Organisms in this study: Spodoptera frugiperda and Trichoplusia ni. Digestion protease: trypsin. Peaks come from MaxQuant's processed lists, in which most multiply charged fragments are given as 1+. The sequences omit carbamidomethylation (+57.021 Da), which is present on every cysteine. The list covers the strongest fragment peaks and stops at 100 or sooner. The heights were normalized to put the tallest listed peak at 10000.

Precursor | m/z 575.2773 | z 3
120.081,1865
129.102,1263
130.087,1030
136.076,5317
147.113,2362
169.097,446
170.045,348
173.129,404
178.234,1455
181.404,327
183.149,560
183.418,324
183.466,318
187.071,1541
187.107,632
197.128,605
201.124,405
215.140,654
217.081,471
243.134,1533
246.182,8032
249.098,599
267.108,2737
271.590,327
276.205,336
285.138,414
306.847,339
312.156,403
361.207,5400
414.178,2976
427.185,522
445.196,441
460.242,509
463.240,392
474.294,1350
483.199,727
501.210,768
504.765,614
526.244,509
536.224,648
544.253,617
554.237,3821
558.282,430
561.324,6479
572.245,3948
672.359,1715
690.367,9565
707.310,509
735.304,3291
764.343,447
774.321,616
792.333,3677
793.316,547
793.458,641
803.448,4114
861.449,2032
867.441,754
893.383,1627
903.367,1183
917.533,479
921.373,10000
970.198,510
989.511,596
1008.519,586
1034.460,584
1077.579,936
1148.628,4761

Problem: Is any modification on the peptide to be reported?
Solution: Yes, the peptide bears deamidation on N13.

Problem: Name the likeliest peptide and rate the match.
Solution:
1. EHFSAYGEIESIN(+0.98)VK [0.99]

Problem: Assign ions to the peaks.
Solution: imm. F = 120.081 | y1-H2O = 129.102 | y1-NH3 = 130.087 | imm. Y = 136.076 | y1 = 147.113 | int. SI-CO = 173.129 | int. GE = 187.071 | int. SI = 201.124 | int. EI-CO = 215.140 | int. ES = 217.081 | int. EI = 243.134 | y2 = 246.182 | b2-H2O = 249.098 | b2 = 267.108 | y3 = 361.207 | b3 = 414.178 | int. ESIN(+0.98) = 445.196 | y4 = 474.294 | b4-H2O = 483.199 | b4 = 501.210 | a5 = 544.253 | b5-H2O = 554.237 | y5 = 561.324 | b5 = 572.245 | y6-H2O = 672.359 | y6 = 690.367 | a6 = 707.310 | b6 = 735.304 | b7-H2O = 774.321 | b7 = 792.333 | y7 = 803.448 | a8 = 893.383 | b8-H2O = 903.367 | b8 = 921.373 | y9 = 989.511 | b9 = 1034.460

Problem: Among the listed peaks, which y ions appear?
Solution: y1, y2, y3, y4, y5, y6, y7 and y9.

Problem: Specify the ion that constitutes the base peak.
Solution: The signal at m/z 921.373 is annotated b8: the first 8 residues (EHFSAYGE), charge 1+.

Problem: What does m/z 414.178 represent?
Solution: The peak at m/z 414.178 is b3: the first 3 residues (EHF), charge 1+.

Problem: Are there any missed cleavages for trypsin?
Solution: None.